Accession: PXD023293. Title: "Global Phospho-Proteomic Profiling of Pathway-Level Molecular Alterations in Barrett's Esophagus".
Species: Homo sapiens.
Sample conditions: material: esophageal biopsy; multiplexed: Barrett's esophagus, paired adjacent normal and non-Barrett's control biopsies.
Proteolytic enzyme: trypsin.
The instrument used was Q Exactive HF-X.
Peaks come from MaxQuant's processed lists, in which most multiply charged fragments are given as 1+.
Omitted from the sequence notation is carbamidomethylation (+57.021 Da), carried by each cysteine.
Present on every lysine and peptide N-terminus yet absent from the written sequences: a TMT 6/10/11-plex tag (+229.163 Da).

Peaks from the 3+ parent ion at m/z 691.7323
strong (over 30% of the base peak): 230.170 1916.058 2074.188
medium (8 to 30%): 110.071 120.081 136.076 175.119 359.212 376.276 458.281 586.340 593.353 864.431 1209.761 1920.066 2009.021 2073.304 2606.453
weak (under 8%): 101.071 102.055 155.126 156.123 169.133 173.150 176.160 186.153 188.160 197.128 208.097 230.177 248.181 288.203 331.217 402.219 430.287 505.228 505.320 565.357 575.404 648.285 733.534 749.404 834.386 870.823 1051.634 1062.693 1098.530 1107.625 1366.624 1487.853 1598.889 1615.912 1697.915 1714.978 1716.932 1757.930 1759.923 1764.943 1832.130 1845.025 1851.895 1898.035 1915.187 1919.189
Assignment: EVQYDFSLEKK (prob. 0.99)
Share of listed intensity explained: 39%
Organism: Homo sapiens
Marked peaks: Imm-Q = 101.071, Imm-E = 102.055, Imm-F = 120.081, Imm-Y = 136.076, cleaved tag = 230.170, a1 = 331.217, b1 = 359.212, y1 = 376.276, a2 = 430.287, b2 = 458.281, b3 = 586.340, y2 = 733.534, b4 = 749.404, b5 = 864.431, y5 = 1062.693, b7 = 1098.530, y6 = 1209.761, y8 = 1487.853, y9-NH3 = 1598.889, y9 = 1615.912, b10 = 1697.915, y10 = 1714.978